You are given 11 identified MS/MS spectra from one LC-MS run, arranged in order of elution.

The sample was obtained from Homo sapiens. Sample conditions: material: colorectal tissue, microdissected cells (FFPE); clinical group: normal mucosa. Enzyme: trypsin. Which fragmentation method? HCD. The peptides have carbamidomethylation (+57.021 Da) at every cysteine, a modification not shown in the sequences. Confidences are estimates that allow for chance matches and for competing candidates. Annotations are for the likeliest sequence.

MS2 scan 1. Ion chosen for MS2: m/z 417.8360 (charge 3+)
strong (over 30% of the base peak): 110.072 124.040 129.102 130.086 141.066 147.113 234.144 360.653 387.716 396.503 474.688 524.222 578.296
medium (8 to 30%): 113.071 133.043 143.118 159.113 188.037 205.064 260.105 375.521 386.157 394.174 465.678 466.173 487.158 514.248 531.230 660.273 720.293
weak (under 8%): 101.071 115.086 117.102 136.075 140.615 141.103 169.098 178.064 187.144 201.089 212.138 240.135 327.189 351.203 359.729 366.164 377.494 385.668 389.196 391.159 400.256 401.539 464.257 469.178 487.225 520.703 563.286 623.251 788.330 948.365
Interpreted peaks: 147.113 [y1 +K] | 394.174 [y3 +SC] | 531.230 [y4 +H] | 660.273 [y5 +E] | 788.330 [y6 +Q] | 948.365 [y7 +C] | 474.688 [y7^2] | 524.222 [y8^2 +V] | 205.064 [b2 +GM(+15.99)] | 129.102 [y1-H2O] | 130.086 [y1-NH3] | 385.668 [y6-H2O^2] | 386.157 [y6-NH3^2] | 465.678 [y7-H2O^2] | 466.173 [y7-NH3^2] | 141.066 [b2-CH4SO] | 240.135 [b3-CH4SO] | 396.503 [p-CH4SO^3] | 101.071 [immonium Q] | 110.072 [immonium H] | 133.043 [immonium C(cam)]
Best hit: GM(+15.99)VCQEHSCK - 99%
Mods: oxidation on M2 | Chemical formula: C47H78N16O18S3 | Calculated monoisotopic mass: 1250.4842 Da

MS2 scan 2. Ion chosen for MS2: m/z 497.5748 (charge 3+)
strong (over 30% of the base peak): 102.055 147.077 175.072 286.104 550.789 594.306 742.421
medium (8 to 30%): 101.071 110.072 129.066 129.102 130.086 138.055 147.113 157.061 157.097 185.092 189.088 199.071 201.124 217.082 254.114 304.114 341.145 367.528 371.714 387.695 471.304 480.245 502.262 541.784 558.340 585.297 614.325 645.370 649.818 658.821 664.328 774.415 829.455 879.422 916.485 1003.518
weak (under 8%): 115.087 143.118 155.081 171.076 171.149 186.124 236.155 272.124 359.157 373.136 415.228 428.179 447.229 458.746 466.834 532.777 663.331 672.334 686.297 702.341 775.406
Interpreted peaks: 147.113 [y1 +K] | 471.304 [y4 +PAR] | 236.155 [y4^2] | 558.340 [y5 +S] | 645.370 [y6 +S] | 742.421 [y7 +P] | 371.714 [y7^2] | 829.455 [y8 +S] | 415.228 [y8^2] | 916.485 [y9 +S] | 458.746 [y9^2] | 1003.518 [y10 +S] | 502.262 [y10^2] | 550.789 [y11^2 +P] | 594.306 [y12^2 +S] | 658.821 [y13^2 +E] | 702.341 [y14^2 +S] | 175.072 [b2 +SS] | 304.114 [b3 +E] | 129.102 [y1-H2O] | 130.086 [y1-NH3] | 541.784 [y11-H2O^2] | 585.297 [y12-H2O^2] | 649.818 [y13-H2O^2] | 157.061 [b2-H2O] | 286.104 [b3-H2O] | 373.136 [b4-H2O] | 147.077 [a2] | 157.097 [internal-SP-CO] | 185.092 [internal-SP] | 189.088 [internal-SE-CO] | 199.071 [internal-SE-H2O] | 217.082 [internal-SE] | 254.114 [internal-SPS-H2O] | 272.124 [internal-SPS] | 359.157 [internal-SPSS] | 102.055 [immonium E]
Best hit: SSESPSSSPSSPARK - 99%
Mods: none | Chemical formula: C59H99N19O26 | Calculated monoisotopic mass: 1489.7009 Da

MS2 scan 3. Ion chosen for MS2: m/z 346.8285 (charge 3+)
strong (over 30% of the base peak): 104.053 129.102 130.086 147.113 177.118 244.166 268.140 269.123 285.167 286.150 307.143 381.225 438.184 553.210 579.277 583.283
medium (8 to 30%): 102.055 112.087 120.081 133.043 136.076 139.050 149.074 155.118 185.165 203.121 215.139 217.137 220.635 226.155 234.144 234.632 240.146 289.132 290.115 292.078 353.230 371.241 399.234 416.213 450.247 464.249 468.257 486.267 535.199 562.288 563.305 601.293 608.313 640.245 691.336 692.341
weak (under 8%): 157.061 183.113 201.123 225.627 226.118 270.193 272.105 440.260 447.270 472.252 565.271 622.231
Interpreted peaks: 147.113 [y1 +K] | 307.143 [y2 +C] | 438.184 [y3 +M] | 553.210 [y4 +D] | 640.245 [y5 +S] | 286.150 [b2 +ER] | 399.234 [b3 +I] | 486.267 [b4 +S] | 601.293 [b5 +D] | 129.102 [y1-H2O] | 130.086 [y1-NH3] | 289.132 [y2-H2O] | 290.115 [y2-NH3] | 535.199 [y4-H2O] | 622.231 [y5-H2O] | 268.140 [b2-H2O] | 269.123 [b2-NH3] | 381.225 [b3-H2O] | 468.257 [b4-H2O] | 234.632 [b4-H2O^2] | 583.283 [b5-H2O] | 102.055 [a1] | 371.241 [a3] | 183.113 [internal-IS-H2O] | 201.123 [internal-IS] | 270.193 [internal-RI] | 292.078 [internal-MC] | 472.252 [internal-RISD] | 104.053 [immonium M] | 112.087 [immonium R-NH3] | 133.043 [immonium C(cam)]
Best hit: ERISDMCK - 99%
Mods: only the fixed ones | Chemical formula: C40H71N13O15S2 | Calculated monoisotopic mass: 1037.4634 Da

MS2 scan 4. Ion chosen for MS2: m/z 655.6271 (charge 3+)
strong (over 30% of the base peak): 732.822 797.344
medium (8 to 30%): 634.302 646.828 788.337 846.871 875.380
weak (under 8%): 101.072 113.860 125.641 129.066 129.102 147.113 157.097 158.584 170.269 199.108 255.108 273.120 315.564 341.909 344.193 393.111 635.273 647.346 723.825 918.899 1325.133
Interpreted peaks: 147.113 [y1 +K] | 634.302 [y6] | 732.822 [y14^2] | 797.344 [y15^2 +E] | 846.871 [y16^2 +V] | 875.380 [y17^2 +G] | 918.899 [y18^2 +S] | 129.066 [b2 +GA] | 273.120 [b4 +SG] | 129.102 [y1-H2O] | 723.825 [y14-H2O^2] | 788.337 [y15-H2O^2] | 255.108 [b4-H2O] | 101.072 [a2] | 157.097 [internal-GV]
Best hit: GASGVEPGRCSGSEPSSSEK - 90%
Mods: only the fixed ones | Chemical formula: C76H125N25O34S | Calculated monoisotopic mass: 1963.8541 Da

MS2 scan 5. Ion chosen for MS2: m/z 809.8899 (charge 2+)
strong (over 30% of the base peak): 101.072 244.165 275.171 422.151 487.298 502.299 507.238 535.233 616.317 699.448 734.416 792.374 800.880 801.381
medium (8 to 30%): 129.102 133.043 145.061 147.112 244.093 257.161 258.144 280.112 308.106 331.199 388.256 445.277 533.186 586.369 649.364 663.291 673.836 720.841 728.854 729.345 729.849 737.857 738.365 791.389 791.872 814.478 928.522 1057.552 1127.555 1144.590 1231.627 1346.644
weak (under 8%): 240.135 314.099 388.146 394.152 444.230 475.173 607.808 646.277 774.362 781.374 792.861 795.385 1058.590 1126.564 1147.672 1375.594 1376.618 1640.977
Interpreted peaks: 147.112 [y1 +K] | 244.165 [y2 +P] | 331.199 [y3 +S] | 487.298 [y4 +R] | 586.369 [y5 +V] | 699.448 [y6 +L] | 814.478 [y7 +D] | 928.522 [y8 +N] | 1057.552 [y9 +E] | 1144.590 [y10 +S] | 1231.627 [y11 +S] | 616.317 [y11^2] | 1346.644 [y12 +D] | 673.836 [y12^2] | 737.857 [y13^2 +Q] | 781.374 [y14^2 +S] | 145.061 [b2 +GS] | 388.146 [b4 +QD] | 475.173 [b5 +S] | 1375.594 [b13] | 129.102 [y1-H2O] | 1127.555 [y10-NH3] | 607.808 [y11-NH3^2] | 728.854 [y13-H2O^2] | 729.345 [y13-NH3^2] | 800.880 [p-H2O^2] | 801.381 [p-NH3^2] | 244.093 [internal-QD] | 101.072 [immonium Q] | 729.849 [y13-NH3^2 13C] | 738.365 [y13^2 13C]
Best hit: GSQDSSENDLVRSPK - 99%
Mods: none | Chemical formula: C64H107N21O28 | Calculated monoisotopic mass: 1617.7594 Da

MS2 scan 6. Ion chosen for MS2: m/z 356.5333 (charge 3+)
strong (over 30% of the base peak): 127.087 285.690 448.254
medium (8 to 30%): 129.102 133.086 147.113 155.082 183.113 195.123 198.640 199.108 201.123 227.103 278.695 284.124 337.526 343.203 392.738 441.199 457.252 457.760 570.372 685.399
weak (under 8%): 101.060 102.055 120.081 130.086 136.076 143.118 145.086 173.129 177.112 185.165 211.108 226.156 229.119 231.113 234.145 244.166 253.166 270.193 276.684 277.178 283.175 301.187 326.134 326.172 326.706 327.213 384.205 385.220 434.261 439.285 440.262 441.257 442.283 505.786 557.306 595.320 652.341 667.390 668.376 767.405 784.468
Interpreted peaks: 147.113 [y1 +K] | 244.166 [y2 +P] | 301.187 [y3 +G] | 685.399 [y6 +EVR] | 343.203 [y6^2] | 784.468 [y7 +V] | 392.738 [y7^2] | 505.786 [y9^2 +PQ(+0.98)] | 337.526 [y9^3] | 155.082 [b2 +GP] | 284.124 [b3 +Q(+0.98)] | 767.405 [b7] | 384.205 [b7^2] | 129.102 [y1-H2O] | 130.086 [y1-NH3] | 226.156 [y2-H2O] | 283.175 [y3-H2O] | 440.262 [y4-NH3] | 667.390 [y6-H2O] | 668.376 [y6-NH3] | 448.254 [y8-H2O^2] | 127.087 [a2] | 326.172 [internal-PQ(+0.98)V] | 385.220 [internal-EVR] | 102.055 [immonium E]
Best hit: GPQ(+0.98)VEVRGPK - 99%
Mods: deamidation on Q3 | Chemical formula: C46H78N14O15 | Calculated monoisotopic mass: 1066.5771 Da

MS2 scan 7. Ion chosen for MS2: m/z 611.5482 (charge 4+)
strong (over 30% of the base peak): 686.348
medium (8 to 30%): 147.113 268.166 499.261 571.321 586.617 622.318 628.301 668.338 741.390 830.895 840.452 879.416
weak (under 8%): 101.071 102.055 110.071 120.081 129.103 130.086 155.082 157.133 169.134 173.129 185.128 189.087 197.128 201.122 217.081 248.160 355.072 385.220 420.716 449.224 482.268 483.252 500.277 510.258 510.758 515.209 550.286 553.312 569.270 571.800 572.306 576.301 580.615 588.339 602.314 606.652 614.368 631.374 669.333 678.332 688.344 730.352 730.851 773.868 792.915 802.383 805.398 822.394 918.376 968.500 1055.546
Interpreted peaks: 147.113 [y1 +K] | 248.160 [y2 +T] | 385.220 [y3 +H] | 499.261 [y4 +N] | 628.301 [y5 +E] | 741.390 [y6 +L] | 840.452 [y7 +V] | 968.500 [y8 +Q] | 1055.546 [y9 +S] | 571.800 [y10^2 +S] | 622.318 [y11^2 +T] | 730.352 [y13^2 +SE] | 773.868 [y14^2 +S] | 802.383 [y15^2 +G] | 830.895 [y16^2 +G] | 879.416 [y17^2 +P] | 586.617 [y17^3] | 500.277 [b4] | 571.321 [b5 +A] | 686.348 [b6 +D] | 420.716 [b8^2 +PG] | 449.224 [b9^2 +G] | 129.103 [y1-H2O] | 130.086 [y1-NH3] | 678.332 [y12-NH3^2] | 482.268 [b4-H2O] | 483.252 [b4-NH3] | 553.312 [b5-H2O] | 668.338 [b6-H2O] | 822.394 [b8-H2O] | 102.055 [a1] | 155.082 [internal-PG] | 189.087 [internal-TS] | 217.081 [internal-SE] | 515.209 [internal-PGGSSE] | 101.071 [immonium Q] | 110.071 [immonium H] | 572.306 [y10^2 13C] | 730.851 [y13^2 13C]
Best hit: ERLTADPGGSSETSSQVLENHTK - 99%
Mods: none | Chemical formula: C99H163N31O41 | Calculated monoisotopic mass: 2442.1623 Da

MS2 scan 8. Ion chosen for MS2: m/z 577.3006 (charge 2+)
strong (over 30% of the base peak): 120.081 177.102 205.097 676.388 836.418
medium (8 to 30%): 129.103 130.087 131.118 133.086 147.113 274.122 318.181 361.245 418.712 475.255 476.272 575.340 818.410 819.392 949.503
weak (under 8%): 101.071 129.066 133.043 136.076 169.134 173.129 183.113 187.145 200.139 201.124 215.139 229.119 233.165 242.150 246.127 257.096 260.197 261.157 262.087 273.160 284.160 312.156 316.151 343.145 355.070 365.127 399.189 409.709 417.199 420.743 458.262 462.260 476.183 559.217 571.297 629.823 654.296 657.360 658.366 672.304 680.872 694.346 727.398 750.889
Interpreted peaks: 147.113 [y1 +K] | 260.197 [y2 +I] | 361.245 [y3 +T] | 476.272 [y4 +D] | 575.340 [y5 +V] | 676.388 [y6 +T] | 836.418 [y7 +C] | 418.712 [y7^2] | 949.503 [y8 +I] | 475.255 [y8^2] | 205.097 [b2 +GF] | 318.181 [b3 +I] | 129.103 [y1-H2O] | 130.087 [y1-NH3] | 458.262 [y4-H2O] | 818.410 [y7-H2O] | 819.392 [y7-NH3] | 409.709 [y7-H2O^2] | 177.102 [a2] | 173.129 [internal-TV-CO] | 183.113 [internal-TV-H2O] | 187.145 [internal-TI-CO] | 201.124 [internal-TV] | 215.139 [internal-TI] | 246.127 [internal-IC-CO] | 262.087 [internal-CT] | 274.122 [internal-IC] | 316.151 [internal-TVD] | 417.199 [internal-TVDT] | 476.183 [internal-CTVD] | 120.081 [immonium F] | 133.043 [immonium C(cam)]
Best hit: GFICTVDTIK - 99%
Mods: only the fixed ones | Chemical formula: C51H84N12O16S | Calculated monoisotopic mass: 1152.5849 Da

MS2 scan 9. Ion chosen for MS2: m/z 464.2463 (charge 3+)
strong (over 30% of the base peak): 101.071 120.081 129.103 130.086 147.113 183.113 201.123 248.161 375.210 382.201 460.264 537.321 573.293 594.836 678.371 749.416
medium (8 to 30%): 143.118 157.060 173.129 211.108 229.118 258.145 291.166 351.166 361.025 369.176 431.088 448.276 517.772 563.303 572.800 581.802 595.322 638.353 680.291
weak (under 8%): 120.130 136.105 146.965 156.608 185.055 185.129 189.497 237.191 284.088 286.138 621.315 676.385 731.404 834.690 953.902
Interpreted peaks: 147.113 [y1 +K] | 248.161 [y2 +T] | 448.276 [y4 +SI] | 563.303 [y5 +D] | 676.385 [y6 +L] | 537.321 [y10^2] | 594.836 [y11^2 +D] | 638.353 [y12^2 +S] | 129.103 [y1-H2O] | 130.086 [y1-NH3] | 185.055 [b2-H2O]
Best hit: N(+0.98)SDIRGALDSITK - 95%
Mods: deamidation on N1 | Chemical formula: C57H99N17O23 | Calculated monoisotopic mass: 1389.7100 Da

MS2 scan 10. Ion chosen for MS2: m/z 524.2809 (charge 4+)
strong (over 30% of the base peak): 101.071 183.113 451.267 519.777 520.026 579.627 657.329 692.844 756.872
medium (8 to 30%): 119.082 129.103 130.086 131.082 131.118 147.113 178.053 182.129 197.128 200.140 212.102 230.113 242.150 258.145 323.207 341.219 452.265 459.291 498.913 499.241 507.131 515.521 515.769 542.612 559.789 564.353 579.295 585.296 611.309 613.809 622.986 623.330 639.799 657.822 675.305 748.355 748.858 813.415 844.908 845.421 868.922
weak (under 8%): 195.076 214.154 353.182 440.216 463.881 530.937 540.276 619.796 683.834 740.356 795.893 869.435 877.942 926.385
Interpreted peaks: 147.113 [y1 +K] | 459.291 [y4 +ALQ] | 613.809 [y10^2] | 657.329 [y11^2 +S] | 692.844 [y12^2 +A] | 756.872 [y13^2 +Q] | 813.415 [y14^2 +L] | 542.612 [y14^3] | 585.296 [y15^3 +Q] | 622.986 [y16^3 +L] | 341.219 [b3 +QVL] | 129.103 [y1-H2O] | 130.086 [y1-NH3] | 258.145 [y2-NH3] | 683.834 [y12-H2O^2] | 748.355 [y13-NH3^2] | 868.922 [y15-NH3^2] | 323.207 [b3-H2O] | 451.267 [b4-H2O] | 564.353 [b5-H2O] | 844.908 [b15-H2O^2] | 845.421 [b15-NH3^2] | 101.071 [a1] | 200.140 [a2] | 519.777 [p-H2O^4] | 520.026 [p-NH3^4] | 214.154 [internal-LQ-CO] | 242.150 [internal-LQ] | 748.858 [y13-NH3^2 13C]
Best hit: QVLQLQASHRESEEALQK - 99%
Mods: none | Chemical formula: C88H148N28O31 | Calculated monoisotopic mass: 2093.0865 Da

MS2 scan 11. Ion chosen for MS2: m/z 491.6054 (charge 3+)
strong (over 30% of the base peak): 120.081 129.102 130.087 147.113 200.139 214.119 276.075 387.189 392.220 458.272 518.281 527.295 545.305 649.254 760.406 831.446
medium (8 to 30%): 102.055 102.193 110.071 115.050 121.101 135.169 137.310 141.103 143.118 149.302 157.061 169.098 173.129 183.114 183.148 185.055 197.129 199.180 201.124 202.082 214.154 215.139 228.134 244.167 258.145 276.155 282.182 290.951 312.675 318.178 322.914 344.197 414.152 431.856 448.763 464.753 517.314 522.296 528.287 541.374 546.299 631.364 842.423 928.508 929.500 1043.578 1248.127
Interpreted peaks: 147.113 [y1 +K] | 276.155 [y2 +E] | 518.281 [y4 +LE] | 631.364 [y5 +I] | 760.406 [y6 +E] | 831.446 [y7 +A] | 464.753 [y8^2 +P] | 458.272 [b4] | 545.305 [b5 +S] | 129.102 [y1-H2O] | 130.087 [y1-NH3] | 258.145 [y2-H2O] | 387.189 [y3-H2O] | 527.295 [b5-H2O] | 312.675 [b6-H2O^2] | 141.103 [internal-PA-CO] | 169.098 [internal-PA] | 173.129 [internal-SL-CO] | 183.114 [internal-SL-H2O] | 201.124 [internal-SL] | 102.055 [immonium E]
Best hit: RTSLSPAEILEEK - 99%
Mods: none | Chemical formula: C63H109N17O23 | Calculated monoisotopic mass: 1471.7882 Da